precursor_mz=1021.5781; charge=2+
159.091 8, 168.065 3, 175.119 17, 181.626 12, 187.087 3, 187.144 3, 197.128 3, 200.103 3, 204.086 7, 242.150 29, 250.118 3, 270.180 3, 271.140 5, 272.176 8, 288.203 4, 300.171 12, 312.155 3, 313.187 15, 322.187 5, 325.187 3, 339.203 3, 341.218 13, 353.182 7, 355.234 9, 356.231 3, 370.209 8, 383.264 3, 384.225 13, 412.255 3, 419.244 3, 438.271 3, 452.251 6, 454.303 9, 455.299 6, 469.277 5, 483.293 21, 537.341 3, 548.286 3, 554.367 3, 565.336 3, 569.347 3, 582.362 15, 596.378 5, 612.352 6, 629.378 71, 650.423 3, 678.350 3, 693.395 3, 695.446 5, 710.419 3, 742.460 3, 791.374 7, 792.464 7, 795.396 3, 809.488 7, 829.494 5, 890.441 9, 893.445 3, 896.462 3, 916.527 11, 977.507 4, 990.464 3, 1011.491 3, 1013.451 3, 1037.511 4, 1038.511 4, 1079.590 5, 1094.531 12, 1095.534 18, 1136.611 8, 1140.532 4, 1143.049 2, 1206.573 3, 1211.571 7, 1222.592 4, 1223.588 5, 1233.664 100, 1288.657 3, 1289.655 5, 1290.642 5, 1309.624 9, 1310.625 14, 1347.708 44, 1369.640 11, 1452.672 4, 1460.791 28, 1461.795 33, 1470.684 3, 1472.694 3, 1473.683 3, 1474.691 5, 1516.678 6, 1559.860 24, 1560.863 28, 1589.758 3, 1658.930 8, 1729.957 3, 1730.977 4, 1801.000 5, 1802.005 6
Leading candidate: LQAAVVLNPGYSSIPPIFR
Confidence in the match: very strong
Modifications: none
Formula: C96H152N24O25
Calculated mass: 2041.1360 Da
Precursor mass error: +2.7 ppm
Measured neutral mass: 2041.142 Da
Residues whose order the peaks leave open: L1-Q2, P15-I17
Identified fragments: 175.12 is y1; 322.19 is y2; 629.38 is y5; 742.46 is y6; 829.49 is y7; 916.53 is y8; 1079.59 is y9; 1136.61 is y10; 1233.66 is y11; 1347.71 is y12; 1460.79 is y13; 1559.86 is y14; 1658.93 is y15; 1729.96 is y16; 1801.00 is y17; 242.15 is b2; 313.19 is b3; 384.23 is b4; 483.29 is b5; 582.36 is b6; 695.45 is b7; 809.49 is b8; 612.35 is y5-NH3; 565.34 is b6-NH3; 792.46 is b8-NH3; 356.23 is a4; 455.30 is a5; 554.37 is a6; 200.10 is int(QA); 270.18 is int(AVV); 271.14 is int(QAA); 325.19 is int(LNP); 341.22 is int(AAVV); 370.21 is int(QAAV); 383.26 is int(AVVL); 1461.80 is y13 13C; 1560.86 is y14 13C; 1802.01 is y17 13C
Likely also present: LWYTVDKAPDVWNYSQGFVNEEMIR/3 at m/z 1020.83, with 288.20 is y2; 300.17 is b2; 419.24 is y3; 548.29 is y4; 791.37 is y6; 890.44 is y7; 977.51 is b8; 1037.51 is y8; 1094.53 is y9; 1222.59 is y10; 1288.66 is b11; 1309.62 is y11; 1472.69 is y12

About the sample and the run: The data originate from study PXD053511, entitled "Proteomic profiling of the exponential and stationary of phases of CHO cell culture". The sample was taken from Cricetulus griseus. Sample details: strain: CHO-K1GS (non-antibody producing); material: cell pellet; medium: CD FortiCHO with 4 mM L-glutamine; treatment: cycloheximide before harvest; dose: 100 µg/ml for 5 min; time: 96 h (exponential phase). The sample was digested using trypsin. Mass spectrometer: Orbitrap Eclipse. Fragmentation method: HCD.